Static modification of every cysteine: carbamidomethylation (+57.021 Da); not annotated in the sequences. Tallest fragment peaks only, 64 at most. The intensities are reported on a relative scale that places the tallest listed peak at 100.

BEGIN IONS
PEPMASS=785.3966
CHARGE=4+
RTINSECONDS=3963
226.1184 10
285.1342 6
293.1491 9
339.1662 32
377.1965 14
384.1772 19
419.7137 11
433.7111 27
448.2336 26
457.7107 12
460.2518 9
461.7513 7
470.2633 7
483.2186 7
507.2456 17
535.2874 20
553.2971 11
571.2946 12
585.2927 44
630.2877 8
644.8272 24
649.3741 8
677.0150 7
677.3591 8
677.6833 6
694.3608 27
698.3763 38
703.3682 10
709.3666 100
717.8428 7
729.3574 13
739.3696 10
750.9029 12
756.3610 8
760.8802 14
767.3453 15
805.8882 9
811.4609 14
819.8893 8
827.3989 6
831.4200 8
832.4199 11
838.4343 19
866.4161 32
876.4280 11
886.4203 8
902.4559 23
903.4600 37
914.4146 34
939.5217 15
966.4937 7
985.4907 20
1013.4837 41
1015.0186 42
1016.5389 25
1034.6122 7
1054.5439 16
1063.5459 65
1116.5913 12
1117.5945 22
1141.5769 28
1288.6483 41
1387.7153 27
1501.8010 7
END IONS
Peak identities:
y(3) 377.1965
y(4) 448.2336
y(5) 585.2927
y(5)^2+ 293.1491
y(6) 698.3763
y(7) 811.4609
y(8) 939.5217
y(8)^2+ 470.2633
y(9) 1054.5439
y(10) 1141.5769
y(10)^2+ 571.2946
y(11) 1288.6483
y(11)^2+ 644.8272
y(12) 1387.7153
y(12)^2+ 694.3608
y(13)^2+ 750.9029
y(17)^2+ 966.4937
y(18)^2+ 1015.0186
y(18)^3+ 677.0150
y(19)^2+ 1063.5459
y(19)^3+ 709.3666
b(6) 729.3574
b(7) 866.4161
b(7)^2+ 433.7111
b(8) 1013.4837
b(8)^2+ 507.2456
b(14)^2+ 819.8893
b(15)^2+ 876.4280
y(8)-NH3^2+ 461.7513
b(13)-H2O^2+ 717.8428
a(8) 985.4907
internal-PQ 226.1184
internal-FH 285.1342
internal-PPGS 339.1662
internal-PQQE 483.2186
internal-PQQEF 630.2877
internal-PQQEFH 767.3453
Top hit: VPQQEFHFPPGSTWIVFSDQLLHAAMR - confident, 98%
Mods: none | Molecular formula: C146H212N38O38S | Intensity explained: 69% | Cleavages seen: 16 of 26 | Organism: Cupriavidus necator | Precursor neutral mass: 3137.557 Da | Residues whose order the peaks leave open: V1-F6, G11-W14, A25-R27

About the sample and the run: Sample organism: Cupriavidus necator H16. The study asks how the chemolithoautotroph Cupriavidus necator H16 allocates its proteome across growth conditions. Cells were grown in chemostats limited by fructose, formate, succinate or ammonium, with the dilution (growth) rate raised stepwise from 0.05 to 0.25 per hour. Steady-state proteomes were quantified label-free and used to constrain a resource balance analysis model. Sample conditions: strain: H16 (DSM 428); genome: GCA_000009285.2; material: whole cells; setting: chemostat steady state; medium: minimal medium, ammonium limitation (fructose carbon source); dilution rate: 0.20 per hour. Protein digestion was performed with trypsin. Instrument: Q Exactive HF (fragmentation by HCD).